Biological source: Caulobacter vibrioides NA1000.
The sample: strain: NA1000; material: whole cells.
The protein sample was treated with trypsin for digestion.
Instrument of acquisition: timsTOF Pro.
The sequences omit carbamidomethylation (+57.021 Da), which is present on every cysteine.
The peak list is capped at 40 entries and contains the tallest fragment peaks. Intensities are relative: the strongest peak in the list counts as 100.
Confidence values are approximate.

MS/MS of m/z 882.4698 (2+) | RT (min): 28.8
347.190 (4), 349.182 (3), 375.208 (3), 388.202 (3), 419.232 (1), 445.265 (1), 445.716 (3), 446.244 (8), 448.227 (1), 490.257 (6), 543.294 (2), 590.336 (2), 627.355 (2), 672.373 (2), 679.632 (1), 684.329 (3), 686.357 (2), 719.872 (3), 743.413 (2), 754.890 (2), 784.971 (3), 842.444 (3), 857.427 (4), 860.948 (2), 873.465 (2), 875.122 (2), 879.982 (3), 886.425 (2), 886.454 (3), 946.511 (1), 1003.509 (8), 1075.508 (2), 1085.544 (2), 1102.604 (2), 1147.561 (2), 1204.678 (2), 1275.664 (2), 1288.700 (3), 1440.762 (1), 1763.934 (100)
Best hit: AALAYATVGSNRLEEAK [strong]
Mods: none; Calculated mass: 1762.9214 Da; Precursor mass error: +2.1 ppm; Matched intensity: 68%; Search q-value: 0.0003; Protein: Glyoxalase family protein (CCNA_00112, A0A0H3C4I4); Position in protein: 2-18; Organism: Caulobacter vibrioides; Observed mass: 1762.925 Da; Residues whose order the peaks leave open: A1-L3, A4-Y5, A6-T7, S10-L13, E15-K17
Assignments: 347.190 -> y3, 946.511 -> y8, 1003.509 -> y9, 1102.604 -> y10, 754.890 -> y14 2+, 490.257 -> b5, 1288.700 -> b13, 842.444 -> y7-NH3, 1085.544 -> y10-NH3, 543.294 -> b6-H2O, 743.413 -> b8-H2O, 873.465 -> p-H2O 2+, 1763.934 -> p